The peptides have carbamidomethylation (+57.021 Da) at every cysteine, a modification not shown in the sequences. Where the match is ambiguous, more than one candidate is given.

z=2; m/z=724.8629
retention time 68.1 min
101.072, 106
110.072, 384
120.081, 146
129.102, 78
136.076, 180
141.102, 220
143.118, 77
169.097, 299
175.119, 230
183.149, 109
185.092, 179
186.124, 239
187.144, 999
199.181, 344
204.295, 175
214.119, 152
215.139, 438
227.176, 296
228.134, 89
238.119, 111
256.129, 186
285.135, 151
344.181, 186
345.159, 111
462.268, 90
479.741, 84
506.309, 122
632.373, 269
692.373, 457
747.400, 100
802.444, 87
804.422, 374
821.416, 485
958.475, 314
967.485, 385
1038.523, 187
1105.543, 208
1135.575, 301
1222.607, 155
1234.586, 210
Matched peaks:
175.119: y1 +R
506.309: y4 +LAF
692.373: y6 +GE
821.416: y7 +E
958.475: y8 +H
479.741: y8^2+
1105.543: y9 +F
1234.586: y10 +E
215.139: b2 +TI
344.181: b3 +E
187.144: a2
285.135: internal FH
110.072: immonium H
120.081: immonium F
Match: TIEFHEGELAFR
Confidence: high
Formula: C66H97N17O20 | Theoretical neutral mass: 1447.7096 Da | Error: +1.2 ppm | Explained intensity: 47% | Bonds covered: 7 of 11 | Observed mass: 1447.711 Da | Cleavage: one end was not made by the enzyme

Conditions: The enzyme used for digestion was trypsin. The peptides were measured on Q Exactive.